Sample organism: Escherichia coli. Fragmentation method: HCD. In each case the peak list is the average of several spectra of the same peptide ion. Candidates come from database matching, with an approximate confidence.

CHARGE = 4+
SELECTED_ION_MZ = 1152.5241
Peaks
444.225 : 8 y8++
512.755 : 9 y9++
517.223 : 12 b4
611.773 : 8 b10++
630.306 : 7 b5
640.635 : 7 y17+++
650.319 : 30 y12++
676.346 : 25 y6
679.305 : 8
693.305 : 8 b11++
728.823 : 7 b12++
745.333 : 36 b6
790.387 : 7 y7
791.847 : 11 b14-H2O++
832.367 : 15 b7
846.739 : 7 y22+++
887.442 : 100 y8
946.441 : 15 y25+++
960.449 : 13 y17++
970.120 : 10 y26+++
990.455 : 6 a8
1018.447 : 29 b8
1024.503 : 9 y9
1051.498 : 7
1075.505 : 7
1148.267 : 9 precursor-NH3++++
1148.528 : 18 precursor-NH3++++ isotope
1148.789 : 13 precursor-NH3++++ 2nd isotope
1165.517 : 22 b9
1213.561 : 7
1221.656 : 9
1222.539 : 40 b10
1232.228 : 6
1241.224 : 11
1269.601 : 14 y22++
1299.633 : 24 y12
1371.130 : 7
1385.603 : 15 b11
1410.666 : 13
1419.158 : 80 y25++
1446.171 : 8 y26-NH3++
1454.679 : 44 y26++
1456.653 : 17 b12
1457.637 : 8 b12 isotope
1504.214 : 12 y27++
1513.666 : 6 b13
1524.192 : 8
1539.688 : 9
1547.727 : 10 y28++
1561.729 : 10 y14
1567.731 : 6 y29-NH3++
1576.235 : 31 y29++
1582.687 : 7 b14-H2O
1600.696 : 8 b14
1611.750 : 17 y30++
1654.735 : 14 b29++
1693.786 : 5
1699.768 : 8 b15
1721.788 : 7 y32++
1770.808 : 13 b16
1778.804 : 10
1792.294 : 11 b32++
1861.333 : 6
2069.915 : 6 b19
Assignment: MRNDIDSWFGYAGSVAPSDIYNLDRSDFDFGAHPNPSGPYR
Match confidence: very strong, 99%
Formula: C205H288N56O65S; Theoretical neutral mass: 4606.0673 Da; Matched intensity: 88%